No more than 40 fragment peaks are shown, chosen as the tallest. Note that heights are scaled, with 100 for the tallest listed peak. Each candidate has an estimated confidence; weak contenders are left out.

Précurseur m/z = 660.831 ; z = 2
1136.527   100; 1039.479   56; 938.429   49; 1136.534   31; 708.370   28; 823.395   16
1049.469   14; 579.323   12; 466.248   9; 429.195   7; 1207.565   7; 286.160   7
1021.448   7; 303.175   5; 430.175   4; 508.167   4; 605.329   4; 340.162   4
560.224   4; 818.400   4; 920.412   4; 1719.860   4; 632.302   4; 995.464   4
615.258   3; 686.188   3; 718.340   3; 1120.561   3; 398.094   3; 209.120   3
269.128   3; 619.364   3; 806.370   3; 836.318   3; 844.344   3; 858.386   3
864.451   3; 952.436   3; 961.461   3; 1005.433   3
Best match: LAPTDDELYQR [confident]
PTMs: none
Molecular formula: C57H89N15O21
Calculated monoisotopic mass: 1319.6357 Da
Explained intensity: 68%
Bonds covered: 9 of 10
Organism: Xenopus laevis
Fragment matches:
m/z 303.175: y2
m/z 466.248: y3
m/z 579.323: y4
m/z 708.370: y5
m/z 806.370: y6-NH3
m/z 823.395: y6
m/z 920.412: y7-H2O
m/z 938.429: y7
m/z 1021.448: y8-H2O
m/z 1039.479: y8
m/z 1136.527: y9
m/z 1207.565: y10

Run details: Sample species: Xenopus laevis. Formaldehyde cross-linked nuclei, sonication, immunoprecipitation with anti-Plk1 or pre-immune serum on protein A Sepharose, short SDS-PAGE, in-gel trypsin digestion; nanoRSLC C18 75 cm, 180 min gradient, TripleTOF 4600, DDA top 20 CID. Conditions of this sample: material: chromatin immunoprecipitate from sperm nuclei replicated in egg extract; extract: formaldehyde cross-linked chromatin immunoprecipitation, in-gel tryptic digest. The proteins underwent trypsin digestion. The measurements were made on TripleTOF 4600.